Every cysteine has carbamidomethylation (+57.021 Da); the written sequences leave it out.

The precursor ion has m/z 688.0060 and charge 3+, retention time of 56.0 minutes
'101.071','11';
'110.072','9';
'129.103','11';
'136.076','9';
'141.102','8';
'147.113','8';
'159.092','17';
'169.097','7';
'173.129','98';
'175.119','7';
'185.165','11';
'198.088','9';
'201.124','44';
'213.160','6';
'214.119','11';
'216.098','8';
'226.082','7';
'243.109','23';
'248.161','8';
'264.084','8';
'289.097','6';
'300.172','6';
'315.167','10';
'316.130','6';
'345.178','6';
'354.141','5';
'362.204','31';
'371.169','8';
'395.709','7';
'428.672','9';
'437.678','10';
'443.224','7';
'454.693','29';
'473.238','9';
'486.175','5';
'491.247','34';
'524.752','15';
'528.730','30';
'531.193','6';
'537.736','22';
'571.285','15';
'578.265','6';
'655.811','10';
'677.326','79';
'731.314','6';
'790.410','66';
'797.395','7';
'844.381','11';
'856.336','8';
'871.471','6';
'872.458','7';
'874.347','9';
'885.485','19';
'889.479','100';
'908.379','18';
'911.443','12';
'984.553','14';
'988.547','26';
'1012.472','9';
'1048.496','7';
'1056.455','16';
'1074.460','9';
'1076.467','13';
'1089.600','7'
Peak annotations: 889.479 y7 | 173.129 a2 | 677.326 y5 | 790.410 y6 | 201.124 b2 | 491.247 y4 | 362.204 y3 | 988.547 y8 | 243.109 int(NQ) | 159.092 imm. W | 1056.455 b9-18 | 571.285 b5 | 185.165 int(VL-28) | 129.103 y1-18 | 101.071 imm. Q | 214.119 int(VN) | 315.167 b3 | 198.088 int(NT-18) | 473.238 y4-18 | 1074.460 b9 | 371.169 int(NQQ) | 216.098 int(NT) | 147.113 y1 | 248.161 y2 | 443.224 b4 | 1089.600 y9 | 395.709 y6(2+) | 872.458 y7-17 | 731.314 b6 | 289.097 int(QC) | 300.172 int(LW) | 316.130 int(WE) | 345.178 y3-17 | 871.471 y7-18 | 213.160 int(VL)
Proposed peptide: TVNQQCQNTVVLWENTK (near certain)
Chemical formula: C87H140N26O30S | Calculated monoisotopic mass: 2060.9949 Da | Bonds covered: 14 of 16 | Species: Homo sapiens | Order not shown by the fragments: T1-V2, Q7-N8

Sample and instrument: The biological source of the sample is Homo sapiens. Digestion enzyme: trypsin. Method used for fragmentation: HCD.